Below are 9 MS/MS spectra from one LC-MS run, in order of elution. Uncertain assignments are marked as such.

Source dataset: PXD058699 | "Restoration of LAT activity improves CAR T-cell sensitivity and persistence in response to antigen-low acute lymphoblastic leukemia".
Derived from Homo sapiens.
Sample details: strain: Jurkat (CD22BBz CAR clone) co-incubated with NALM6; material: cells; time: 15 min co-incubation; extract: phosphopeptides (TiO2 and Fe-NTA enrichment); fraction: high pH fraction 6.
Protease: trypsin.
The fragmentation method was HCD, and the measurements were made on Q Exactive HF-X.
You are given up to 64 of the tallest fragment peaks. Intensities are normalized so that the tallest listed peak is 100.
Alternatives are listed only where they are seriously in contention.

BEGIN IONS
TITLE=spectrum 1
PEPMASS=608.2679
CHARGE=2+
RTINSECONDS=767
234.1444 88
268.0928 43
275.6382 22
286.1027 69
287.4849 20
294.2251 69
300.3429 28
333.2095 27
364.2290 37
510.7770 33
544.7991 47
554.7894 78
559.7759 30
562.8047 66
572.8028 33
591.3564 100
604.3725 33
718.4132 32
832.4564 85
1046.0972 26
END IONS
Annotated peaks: 234.1444 (y2 +SK), 333.2095 (y3 +V), 604.3725 (y6 +GTL), 718.4132 (y7 +N), 832.4564 (y8 +N), 286.1027 (b3-H3PO4)
Hits:
1. S[Phospho]SENNGTLVSK 60%
2. SS[Phospho]ENNGTLVSK 40%

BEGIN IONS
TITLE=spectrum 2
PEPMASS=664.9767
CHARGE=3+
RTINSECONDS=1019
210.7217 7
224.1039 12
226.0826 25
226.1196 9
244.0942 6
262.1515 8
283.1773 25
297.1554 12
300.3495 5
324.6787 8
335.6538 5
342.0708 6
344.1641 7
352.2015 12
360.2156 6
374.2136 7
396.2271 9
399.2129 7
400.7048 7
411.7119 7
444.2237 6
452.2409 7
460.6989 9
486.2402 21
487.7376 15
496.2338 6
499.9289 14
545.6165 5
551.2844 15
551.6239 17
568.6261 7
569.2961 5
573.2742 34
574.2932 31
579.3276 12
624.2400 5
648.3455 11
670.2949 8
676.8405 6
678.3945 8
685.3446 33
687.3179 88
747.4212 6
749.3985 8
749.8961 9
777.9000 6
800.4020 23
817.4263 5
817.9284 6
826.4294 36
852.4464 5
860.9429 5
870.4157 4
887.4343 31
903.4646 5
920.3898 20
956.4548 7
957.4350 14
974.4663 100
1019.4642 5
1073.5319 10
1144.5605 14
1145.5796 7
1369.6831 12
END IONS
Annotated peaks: 262.1515 (y2 +SR), 399.2129 (y3 +H), 486.2402 (y4 +S), 573.2742 (y5 +S), 687.3179 (y6 +N), 344.1641 (y6 2+), 800.4020 (y7 +L), 400.7048 (y7 2+), 887.4343 (y8 +S), 444.2237 (y8 2+), 974.4663 (y9 +S), 487.7376 (y9 2+), 1073.5319 (y10 +V), 1369.6831 (y13 +PQA), 685.3446 (y13 2+), 749.3985 (y14 2+ +K), 777.9000 (y15 2+ +G), 826.4294 (y16 2+ +P), 342.0708 (b3 +SSS[Phospho]), 624.2400 (b6 +PGK), 920.3898 (b9 +PQA), 460.6989 (b9 2+), 1019.4642 (b10 +V), 670.2949 (y6-NH3), 870.4157 (y8-NH3), 956.4548 (y9-H2O), 957.4350 (y9-NH3), 817.4263 (y16-H2O 2+), 860.9429 (y17-H3PO4 2+), 244.0942 (b3-H3PO4), 411.7119 (b9-H3PO4 2+), 226.1196 (PQ internal), 283.1773 (PGK internal), 297.1554 (PQA internal), 396.2271 (PQAV internal), 579.3276 (PGKPQA internal), 749.8961 (y14 2+ 13C), 817.9284 (y16-H2O 2+ 13C)
Hits:
1. SSS[Phospho]PGKPQAVSSLNSSHSR 95%

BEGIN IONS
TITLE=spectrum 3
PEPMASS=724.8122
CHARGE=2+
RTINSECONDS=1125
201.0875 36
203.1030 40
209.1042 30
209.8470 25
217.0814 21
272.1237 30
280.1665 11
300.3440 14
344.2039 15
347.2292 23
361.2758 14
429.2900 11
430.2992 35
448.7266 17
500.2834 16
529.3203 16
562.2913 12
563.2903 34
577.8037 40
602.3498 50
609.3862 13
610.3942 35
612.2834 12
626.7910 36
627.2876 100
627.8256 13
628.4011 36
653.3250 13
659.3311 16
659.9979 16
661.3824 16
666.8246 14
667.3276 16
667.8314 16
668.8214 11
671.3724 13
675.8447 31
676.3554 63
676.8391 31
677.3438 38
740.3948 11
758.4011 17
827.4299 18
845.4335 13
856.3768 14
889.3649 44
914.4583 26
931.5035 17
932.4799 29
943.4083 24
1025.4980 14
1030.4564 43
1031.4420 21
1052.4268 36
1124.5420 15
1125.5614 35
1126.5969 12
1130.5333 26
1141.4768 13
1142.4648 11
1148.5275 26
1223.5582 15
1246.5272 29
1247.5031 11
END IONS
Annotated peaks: 347.2292 (y3 +SLK), 602.3498 (y6 +PSA), 856.3768 (y8 +SS[Phospho]), 943.4083 (y9 +S), 1030.4564 (y10 +S), 1246.5272 (y12 +SE), 203.1030 (b2 +TT), 671.3724 (y7-H3PO4), 758.4011 (y8-H3PO4), 845.4335 (y9-H3PO4), 932.4799 (y10-H3PO4), 1141.4768 (y11-H2O), 1142.4648 (y11-NH3), 1148.5275 (y12-H3PO4), 272.1237 (b3-H2O)
Hits:
1. TTSESSSS[Phospho]PSASLK 90%
2. TTSESSS[Phospho]SPSASLK 5%

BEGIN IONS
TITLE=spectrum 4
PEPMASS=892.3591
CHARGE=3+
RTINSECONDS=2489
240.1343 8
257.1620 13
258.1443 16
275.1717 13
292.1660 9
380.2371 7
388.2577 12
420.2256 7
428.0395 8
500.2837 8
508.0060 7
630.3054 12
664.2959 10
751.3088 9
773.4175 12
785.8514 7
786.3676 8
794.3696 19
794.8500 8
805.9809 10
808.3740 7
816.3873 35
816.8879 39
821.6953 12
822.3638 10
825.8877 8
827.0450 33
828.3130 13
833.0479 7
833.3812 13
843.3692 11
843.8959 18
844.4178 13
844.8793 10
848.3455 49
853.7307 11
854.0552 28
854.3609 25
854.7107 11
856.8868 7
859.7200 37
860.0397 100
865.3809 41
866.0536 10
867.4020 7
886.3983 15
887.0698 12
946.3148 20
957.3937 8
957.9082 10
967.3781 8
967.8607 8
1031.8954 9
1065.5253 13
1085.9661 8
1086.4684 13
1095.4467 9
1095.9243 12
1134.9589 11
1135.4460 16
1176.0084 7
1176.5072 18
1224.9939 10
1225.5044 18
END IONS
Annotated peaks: 275.1717 (y2 +QK), 388.2577 (y3 +L), 773.4175 (y6 +EQQ), 1065.5253 (y8 +YE), 865.3809 (y13 2+), 292.1660 (b2 +KY), 420.2256 (b3 +Q), 664.2959 (b5 +ED), 946.3148 (b7 +S[Phospho]D), 257.1620 (y2-H2O), 258.1443 (y2-NH3), 816.3873 (y13-H3PO4 2+), 957.3937 (y15-H3PO4 2+), 1224.9939 (y19-H3PO4 2+), 848.3455 (b7-H3PO4), 816.8879 (y13-H3PO4 2+ 13C), 1225.5044 (y19-H3PO4 2+ 13C)
Hits:
1. KYQEDS[Phospho]DPERS[Phospho]DYEEQQLQK 99%

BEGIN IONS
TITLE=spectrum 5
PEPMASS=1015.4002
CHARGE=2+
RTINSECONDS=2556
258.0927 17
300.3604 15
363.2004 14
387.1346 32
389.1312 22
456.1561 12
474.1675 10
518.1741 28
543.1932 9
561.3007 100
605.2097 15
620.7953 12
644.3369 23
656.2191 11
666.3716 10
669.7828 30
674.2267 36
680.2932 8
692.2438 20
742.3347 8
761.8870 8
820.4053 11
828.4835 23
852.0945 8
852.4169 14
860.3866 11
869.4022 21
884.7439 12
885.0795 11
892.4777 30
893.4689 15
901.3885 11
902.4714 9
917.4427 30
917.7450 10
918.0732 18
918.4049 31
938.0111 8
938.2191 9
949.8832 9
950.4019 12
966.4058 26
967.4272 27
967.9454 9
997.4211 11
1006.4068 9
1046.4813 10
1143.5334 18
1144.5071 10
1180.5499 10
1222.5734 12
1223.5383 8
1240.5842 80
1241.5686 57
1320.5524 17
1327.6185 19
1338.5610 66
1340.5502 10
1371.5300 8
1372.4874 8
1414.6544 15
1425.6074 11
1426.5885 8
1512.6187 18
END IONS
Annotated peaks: 363.2004 (y3 +STR), 561.3007 (y5 +PT), 1338.5610 (y12), 669.7828 (y12 2+), 1425.6074 (y13 +S), 1512.6187 (y14 +S), 949.8832 (y17 2+ +PC[Carbamidomethyl]E), 389.1312 (b3 +MPC[Carbamidomethyl]), 518.1741 (b4 +E), 605.2097 (b5 +S), 692.2438 (b6 +S), 644.3369 (y6-H3PO4), 917.4427 (y9-H3PO4), 1046.4813 (y10-H3PO4), 1143.5334 (y11-H3PO4), 1240.5842 (y12-H3PO4), 1320.5524 (y12-H2O), 620.7953 (y12-H3PO4 2+), 1327.6185 (y13-H3PO4), 1414.6544 (y14-H3PO4), 674.2267 (b6-H2O), 1371.5300 (b13-H3PO4), 966.4058 (precursor-H3PO4 2+), 1006.4068 (precursor-H2O 2+), 258.0927 (PC[Carbamidomethyl] internal), 387.1346 (PC[Carbamidomethyl]E internal), 474.1675 (PC[Carbamidomethyl]ES internal)
Hits:
1. MPC[Carbamidomethyl]ESSPPESADT[Phospho]PTSTR 95%

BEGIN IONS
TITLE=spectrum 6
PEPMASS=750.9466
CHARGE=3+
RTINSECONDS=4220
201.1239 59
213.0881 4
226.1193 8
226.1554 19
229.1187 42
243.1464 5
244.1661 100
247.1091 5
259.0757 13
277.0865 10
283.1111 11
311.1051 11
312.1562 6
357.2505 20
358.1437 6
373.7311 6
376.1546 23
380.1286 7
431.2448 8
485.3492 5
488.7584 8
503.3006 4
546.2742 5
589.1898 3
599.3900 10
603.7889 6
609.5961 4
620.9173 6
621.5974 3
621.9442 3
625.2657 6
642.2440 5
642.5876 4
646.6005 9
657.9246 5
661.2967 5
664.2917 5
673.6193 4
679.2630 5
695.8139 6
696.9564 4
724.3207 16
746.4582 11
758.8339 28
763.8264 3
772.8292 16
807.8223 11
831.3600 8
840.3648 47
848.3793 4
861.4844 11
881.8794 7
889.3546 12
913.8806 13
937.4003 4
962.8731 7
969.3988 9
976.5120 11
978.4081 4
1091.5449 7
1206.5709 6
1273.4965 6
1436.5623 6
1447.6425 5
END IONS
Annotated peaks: 244.1661 (y2 +PK), 357.2505 (y3 +L), 485.3492 (y4 +K), 599.3900 (y5 +N), 746.4582 (y6 +F), 373.7311 (y6 2+), 861.4844 (y7 +D), 431.2448 (y7 2+), 976.5120 (y8 +D), 488.7584 (y8 2+), 1091.5449 (y9 +D), 546.2742 (y9 2+), 1206.5709 (y10 +D), 603.7889 (y10 2+), 661.2967 (y11 2+ +D), 229.1187 (b2 +VE), 376.1546 (b3 +M[Oxidation]), 226.1554 (y2-H2O), 695.8139 (y12-H3PO4 2+), 1447.6425 (y13-H3PO4), 724.3207 (y13-H3PO4 2+), 807.8223 (y14-H3PO4 2+), 889.3546 (y15-H3PO4 2+), 962.8731 (y16-H3PO4 2+), 312.1562 (b3-CH4SO), 358.1437 (b3-H2O), 201.1239 (a2), 243.1464 (NK internal), 259.0757 (EM[Oxidation]-H2O internal), 277.0865 (EM[Oxidation] internal), 283.1111 (M[Oxidation]Y-CO internal), 311.1051 (M[Oxidation]Y internal), 503.3006 (FNKL internal)
Hits:
1. VEM[Oxidation]YS[Phospho]GS[Phospho]DDDDDFNKLPK 98%

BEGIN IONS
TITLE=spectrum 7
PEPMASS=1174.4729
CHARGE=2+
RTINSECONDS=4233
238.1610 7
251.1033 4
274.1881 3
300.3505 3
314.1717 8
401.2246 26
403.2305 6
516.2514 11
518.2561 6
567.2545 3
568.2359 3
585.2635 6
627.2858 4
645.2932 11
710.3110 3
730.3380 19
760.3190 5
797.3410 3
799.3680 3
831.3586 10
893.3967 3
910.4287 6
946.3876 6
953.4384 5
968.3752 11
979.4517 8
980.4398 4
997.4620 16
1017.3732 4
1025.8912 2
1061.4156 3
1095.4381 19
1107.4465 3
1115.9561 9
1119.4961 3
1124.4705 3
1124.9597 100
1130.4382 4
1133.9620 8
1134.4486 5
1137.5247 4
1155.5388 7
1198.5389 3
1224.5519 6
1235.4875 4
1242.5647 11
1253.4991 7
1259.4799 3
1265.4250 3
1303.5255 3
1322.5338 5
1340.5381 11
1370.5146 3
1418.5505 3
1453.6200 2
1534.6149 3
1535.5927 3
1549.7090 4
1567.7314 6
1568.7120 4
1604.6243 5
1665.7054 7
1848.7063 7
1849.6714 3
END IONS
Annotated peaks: 274.1881 (y2 +VR), 403.2305 (y3 +E), 518.2561 (y4 +D), 730.3380 (y6 +PD), 1340.5381 (y12), 1453.6200 (y13 +I), 1665.7054 (y15 +PD), 1095.4381 (b10), 1253.4991 (b12 +GT), 1242.5647 (y12-H3PO4), 1322.5338 (y12-H2O), 1567.7314 (y15-H3PO4), 585.2635 (b6-H3PO4), 797.3410 (b8-H3PO4), 910.4287 (b9-H3PO4), 997.4620 (b10-H3PO4), 1134.4486 (b11-H2O), 1155.5388 (b12-H3PO4), 1235.4875 (b12-H2O)
Hits:
1. S[Phospho]LSNSNPDISGTPTS[Phospho]PDDEVR 45%
2. SLSNS[Phospho]NPDISGTPTS[Phospho]PDDEVR 25%
3. SLS[Phospho]NSNPDISGTPTS[Phospho]PDDEVR 25%

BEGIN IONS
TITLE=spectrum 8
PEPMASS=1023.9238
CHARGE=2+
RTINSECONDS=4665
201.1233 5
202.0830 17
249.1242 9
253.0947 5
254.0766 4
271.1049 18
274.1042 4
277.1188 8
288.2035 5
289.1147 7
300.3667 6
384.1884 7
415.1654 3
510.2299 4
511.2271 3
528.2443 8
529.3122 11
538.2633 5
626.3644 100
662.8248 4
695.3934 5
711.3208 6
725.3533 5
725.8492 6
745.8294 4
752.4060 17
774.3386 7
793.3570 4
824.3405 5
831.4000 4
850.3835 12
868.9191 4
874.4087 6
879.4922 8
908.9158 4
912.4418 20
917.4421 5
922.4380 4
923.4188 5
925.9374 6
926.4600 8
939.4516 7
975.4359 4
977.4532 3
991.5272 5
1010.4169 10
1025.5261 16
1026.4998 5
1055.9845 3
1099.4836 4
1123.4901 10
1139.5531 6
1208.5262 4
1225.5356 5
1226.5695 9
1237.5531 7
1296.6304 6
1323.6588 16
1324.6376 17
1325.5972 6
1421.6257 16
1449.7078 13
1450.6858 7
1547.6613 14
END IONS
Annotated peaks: 288.2035 (y2 +IR), 529.3122 (y5 +PGS), 626.3644 (y6 +P), 793.3570 (y7 +S[Phospho]), 850.3835 (y8 +G), 1010.4169 (y9 +C[Carbamidomethyl]), 1123.4901 (y10 +L), 1237.5531 (y11 +N), 1421.6257 (y13 +PS), 711.3208 (y13 2+), 202.0830 (b2 +NS), 289.1147 (b3 +S), 695.3934 (y7-H3PO4), 752.4060 (y8-H3PO4), 912.4418 (y9-H3PO4), 1025.5261 (y10-H3PO4), 1139.5531 (y11-H3PO4), 1323.6588 (y13-H3PO4), 745.8294 (y14-H3PO4 2+), 1547.6613 (y15-H3PO4), 774.3386 (y15-H3PO4 2+), 271.1049 (b3-H2O), 384.1884 (b4-H2O), 528.2443 (b6-H3PO4), 939.4516 (b10-H3PO4), 1099.4836 (b11-H3PO4), 201.1233 (SL internal)
Hits:
1. NSSLGS[Phospho]PSNLC[Carbamidomethyl]GS[Phospho]PPGSIR 99%

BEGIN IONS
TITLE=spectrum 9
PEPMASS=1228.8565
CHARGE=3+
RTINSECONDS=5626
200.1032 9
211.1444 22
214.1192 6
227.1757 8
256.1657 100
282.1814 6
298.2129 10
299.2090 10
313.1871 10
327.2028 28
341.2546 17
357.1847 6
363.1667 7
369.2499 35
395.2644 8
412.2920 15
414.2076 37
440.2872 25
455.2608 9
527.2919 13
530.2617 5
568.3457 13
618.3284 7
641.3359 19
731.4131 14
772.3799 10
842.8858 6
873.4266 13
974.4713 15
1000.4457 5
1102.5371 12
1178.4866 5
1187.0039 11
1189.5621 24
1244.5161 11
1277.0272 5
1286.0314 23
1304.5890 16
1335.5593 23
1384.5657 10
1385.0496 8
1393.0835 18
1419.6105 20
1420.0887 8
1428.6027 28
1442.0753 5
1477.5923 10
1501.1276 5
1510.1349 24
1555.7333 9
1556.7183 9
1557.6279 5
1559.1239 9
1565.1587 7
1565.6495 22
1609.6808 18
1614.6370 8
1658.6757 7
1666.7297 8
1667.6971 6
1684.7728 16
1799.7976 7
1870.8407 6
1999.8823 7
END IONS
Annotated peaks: 1555.7333 (y15), 1684.7728 (y16 +E), 842.8858 (y16 2+), 1799.7976 (y17 +D), 1870.8407 (y18 +A), 1999.8823 (y19 +E), 1000.4457 (y19 2+), 1384.5657 (y25 2+), 1442.0753 (y26 2+ +D), 1477.5923 (y27 2+ +A), 1559.1239 (y28 2+ +Y), 1658.6757 (y30 2+ +AQ), 256.1657 (b3 +AAL), 369.2499 (b4 +L), 440.2872 (b5 +A), 568.3457 (b6 +Q), 731.4131 (b7 +Y), 1187.0039 (b21 2+), 1244.5161 (b22 2+ +D), 1666.7297 (y16-H2O), 1286.0314 (y24-H3PO4 2+), 1335.5593 (y25-H3PO4 2+), 1393.0835 (y26-H3PO4 2+), 1428.6027 (y27-H3PO4 2+), 1510.1349 (y28-H3PO4 2+), 1614.6370 (y29-NH3 2+), 1609.6808 (y30-H3PO4 2+), 1667.6971 (b15-H2O), 1178.4866 (b21-NH3 2+)
Hits:
1. AALLAQYADVT[Phospho]DEEDEADEKDDSGATTM[Oxidation]NIGSDK 90%